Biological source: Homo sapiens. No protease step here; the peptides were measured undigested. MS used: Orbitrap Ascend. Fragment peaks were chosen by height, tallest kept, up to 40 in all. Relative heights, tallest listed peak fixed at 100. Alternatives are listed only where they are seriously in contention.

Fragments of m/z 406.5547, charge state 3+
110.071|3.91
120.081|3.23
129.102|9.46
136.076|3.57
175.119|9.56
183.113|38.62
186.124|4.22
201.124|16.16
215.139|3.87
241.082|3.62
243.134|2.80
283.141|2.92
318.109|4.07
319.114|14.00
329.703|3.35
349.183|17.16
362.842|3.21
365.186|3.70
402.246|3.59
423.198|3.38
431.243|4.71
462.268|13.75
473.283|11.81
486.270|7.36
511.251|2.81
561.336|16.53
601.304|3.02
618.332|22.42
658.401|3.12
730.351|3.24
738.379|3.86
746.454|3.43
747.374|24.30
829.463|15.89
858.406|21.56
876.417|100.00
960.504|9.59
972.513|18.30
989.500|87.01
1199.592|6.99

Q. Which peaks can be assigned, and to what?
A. 175.119 = y1, 349.183 = y3, 462.268 = y4, 561.336 = y5, 746.454 = y7, 431.243 = y8++, 972.513 = y9-NH3, 486.270 = y9-H2O++, 738.379 = b7-H2O, 201.124 = a2

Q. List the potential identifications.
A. EVQDGKVISSR 99%
Apparently also in the isolation window: EVIEESRAER, charge 3, m/z 406.54; its peaks: 618.332 = y5, 747.374 = y6, 876.417 = y7, 989.500 = y8